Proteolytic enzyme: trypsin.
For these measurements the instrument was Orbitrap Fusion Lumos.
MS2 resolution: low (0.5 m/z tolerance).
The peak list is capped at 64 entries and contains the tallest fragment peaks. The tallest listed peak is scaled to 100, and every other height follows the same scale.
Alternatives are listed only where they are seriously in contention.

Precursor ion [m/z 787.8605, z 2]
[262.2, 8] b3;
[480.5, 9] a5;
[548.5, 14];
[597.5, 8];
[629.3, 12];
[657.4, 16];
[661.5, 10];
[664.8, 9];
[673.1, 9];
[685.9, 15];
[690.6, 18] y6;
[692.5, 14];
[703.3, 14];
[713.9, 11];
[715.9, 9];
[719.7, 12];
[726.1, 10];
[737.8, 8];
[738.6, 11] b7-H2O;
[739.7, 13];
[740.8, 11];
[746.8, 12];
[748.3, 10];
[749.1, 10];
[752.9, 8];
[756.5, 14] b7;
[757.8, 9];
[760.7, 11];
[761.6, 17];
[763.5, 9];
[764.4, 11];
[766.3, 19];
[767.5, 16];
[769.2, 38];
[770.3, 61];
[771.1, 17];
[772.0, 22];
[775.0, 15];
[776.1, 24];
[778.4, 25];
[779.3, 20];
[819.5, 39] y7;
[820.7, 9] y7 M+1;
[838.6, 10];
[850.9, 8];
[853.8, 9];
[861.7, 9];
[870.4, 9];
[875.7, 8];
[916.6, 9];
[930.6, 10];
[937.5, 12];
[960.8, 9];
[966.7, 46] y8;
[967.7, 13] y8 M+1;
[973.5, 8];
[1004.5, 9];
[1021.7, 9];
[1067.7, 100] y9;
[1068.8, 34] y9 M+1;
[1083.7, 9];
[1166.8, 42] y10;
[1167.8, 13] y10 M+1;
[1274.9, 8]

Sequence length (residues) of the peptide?
Residues: 14.

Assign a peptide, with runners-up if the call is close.
GFGFVTFENDNEAK
Confidence: 0.99

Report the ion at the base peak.
m/z 1067.7 is due to y9, that is, the last 9 residues (TFENDNEAK), charge 1+.

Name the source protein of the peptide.
RRM domain-containing protein (SELMODRAFT_140819, D8QSR9), residues 52 to 65 (shared; other genes: 1).

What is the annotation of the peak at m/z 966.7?
That's y8 at m/z 966.7, in other words the last 8 residues (FENDNEAK), charge 1+.